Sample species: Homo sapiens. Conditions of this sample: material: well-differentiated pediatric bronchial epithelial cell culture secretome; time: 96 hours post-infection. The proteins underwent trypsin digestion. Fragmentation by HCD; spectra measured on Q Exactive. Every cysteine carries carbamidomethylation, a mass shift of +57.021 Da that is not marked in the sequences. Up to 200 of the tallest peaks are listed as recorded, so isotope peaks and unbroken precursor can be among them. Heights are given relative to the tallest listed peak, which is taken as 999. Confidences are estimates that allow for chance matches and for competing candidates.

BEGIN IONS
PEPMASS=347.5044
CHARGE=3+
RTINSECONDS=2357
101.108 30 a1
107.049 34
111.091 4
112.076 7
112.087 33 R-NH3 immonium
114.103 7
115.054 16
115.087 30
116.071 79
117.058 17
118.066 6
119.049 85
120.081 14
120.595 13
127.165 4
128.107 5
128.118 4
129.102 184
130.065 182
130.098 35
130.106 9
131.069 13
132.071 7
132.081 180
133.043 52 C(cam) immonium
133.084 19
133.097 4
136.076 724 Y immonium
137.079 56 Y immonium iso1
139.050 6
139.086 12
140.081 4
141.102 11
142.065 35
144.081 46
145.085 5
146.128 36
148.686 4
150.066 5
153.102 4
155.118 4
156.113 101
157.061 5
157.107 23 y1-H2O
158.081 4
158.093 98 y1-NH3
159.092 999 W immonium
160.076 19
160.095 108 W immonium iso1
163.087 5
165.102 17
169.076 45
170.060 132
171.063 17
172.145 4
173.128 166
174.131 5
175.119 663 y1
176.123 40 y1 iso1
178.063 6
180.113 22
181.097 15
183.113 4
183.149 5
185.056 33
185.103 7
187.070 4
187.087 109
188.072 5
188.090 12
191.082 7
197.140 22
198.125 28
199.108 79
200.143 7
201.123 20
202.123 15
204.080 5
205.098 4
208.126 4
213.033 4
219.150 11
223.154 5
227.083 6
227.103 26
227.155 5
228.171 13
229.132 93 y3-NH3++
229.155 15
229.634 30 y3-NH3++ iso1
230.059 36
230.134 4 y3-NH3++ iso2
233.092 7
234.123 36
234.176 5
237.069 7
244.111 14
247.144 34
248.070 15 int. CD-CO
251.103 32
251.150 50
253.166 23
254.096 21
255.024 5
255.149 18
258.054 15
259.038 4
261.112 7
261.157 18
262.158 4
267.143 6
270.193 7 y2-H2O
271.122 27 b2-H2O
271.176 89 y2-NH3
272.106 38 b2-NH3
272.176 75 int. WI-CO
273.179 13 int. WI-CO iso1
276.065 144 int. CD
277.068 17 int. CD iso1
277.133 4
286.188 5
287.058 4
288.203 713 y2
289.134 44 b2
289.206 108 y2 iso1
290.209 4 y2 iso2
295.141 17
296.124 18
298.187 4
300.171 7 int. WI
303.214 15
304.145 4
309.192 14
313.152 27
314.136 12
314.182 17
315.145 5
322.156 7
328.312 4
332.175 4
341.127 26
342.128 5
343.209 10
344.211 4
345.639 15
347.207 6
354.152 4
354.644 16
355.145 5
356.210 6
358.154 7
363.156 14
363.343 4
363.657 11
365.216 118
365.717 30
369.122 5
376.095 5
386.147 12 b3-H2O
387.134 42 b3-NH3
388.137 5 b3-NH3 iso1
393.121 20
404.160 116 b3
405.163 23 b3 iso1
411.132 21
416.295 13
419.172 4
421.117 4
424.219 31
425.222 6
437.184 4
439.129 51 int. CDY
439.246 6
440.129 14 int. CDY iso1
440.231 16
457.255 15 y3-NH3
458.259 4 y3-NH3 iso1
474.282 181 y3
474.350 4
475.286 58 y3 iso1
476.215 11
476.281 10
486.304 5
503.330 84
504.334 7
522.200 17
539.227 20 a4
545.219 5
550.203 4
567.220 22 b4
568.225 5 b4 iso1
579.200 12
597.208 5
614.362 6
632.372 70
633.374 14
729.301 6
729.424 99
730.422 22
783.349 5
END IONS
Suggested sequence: KCDYWIR 99%
Elemental formula: C47H69N13O12S
Calculated monoisotopic mass: 1039.4909 Da
Precursor error: +0.4 ppm
Intensity explained: 58%
Protein: Neutrophil gelatinase-associated lipocalin (LCN2, P80188)
Species: Homo sapiens
Precursor neutral mass: 1039.491 Da
Probably co-isolated: ISLPESLKR/3 at m/z 348.21, with 201.123 [b2] | 303.214 [y2] | 416.295 [y3] | 503.330 [y4] | 632.372 [y5] | 729.424 [y6]